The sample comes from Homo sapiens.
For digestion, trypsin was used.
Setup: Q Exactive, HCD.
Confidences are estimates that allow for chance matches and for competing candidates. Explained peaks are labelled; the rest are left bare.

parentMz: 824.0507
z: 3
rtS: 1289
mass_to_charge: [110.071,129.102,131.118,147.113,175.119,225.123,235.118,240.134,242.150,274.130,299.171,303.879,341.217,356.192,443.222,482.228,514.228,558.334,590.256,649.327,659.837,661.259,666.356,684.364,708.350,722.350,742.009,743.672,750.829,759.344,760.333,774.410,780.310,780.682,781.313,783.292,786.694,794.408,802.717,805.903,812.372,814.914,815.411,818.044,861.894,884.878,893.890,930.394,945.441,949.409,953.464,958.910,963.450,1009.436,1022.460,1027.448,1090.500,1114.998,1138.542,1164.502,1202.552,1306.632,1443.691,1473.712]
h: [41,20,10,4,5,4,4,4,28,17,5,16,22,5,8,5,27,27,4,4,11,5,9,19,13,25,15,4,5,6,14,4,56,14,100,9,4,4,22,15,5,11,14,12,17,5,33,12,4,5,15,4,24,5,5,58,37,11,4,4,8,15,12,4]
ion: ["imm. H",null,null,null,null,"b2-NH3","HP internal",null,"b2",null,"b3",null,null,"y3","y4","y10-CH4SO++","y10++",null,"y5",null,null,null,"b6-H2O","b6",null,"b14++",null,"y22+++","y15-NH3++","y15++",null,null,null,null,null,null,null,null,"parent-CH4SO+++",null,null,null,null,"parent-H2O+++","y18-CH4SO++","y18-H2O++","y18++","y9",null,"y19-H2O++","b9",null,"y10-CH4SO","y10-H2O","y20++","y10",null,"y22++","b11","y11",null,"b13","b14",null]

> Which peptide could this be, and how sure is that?
LQGQKEPGDQGPAHPPGADM(+15.99)SHSL [secure, 99%]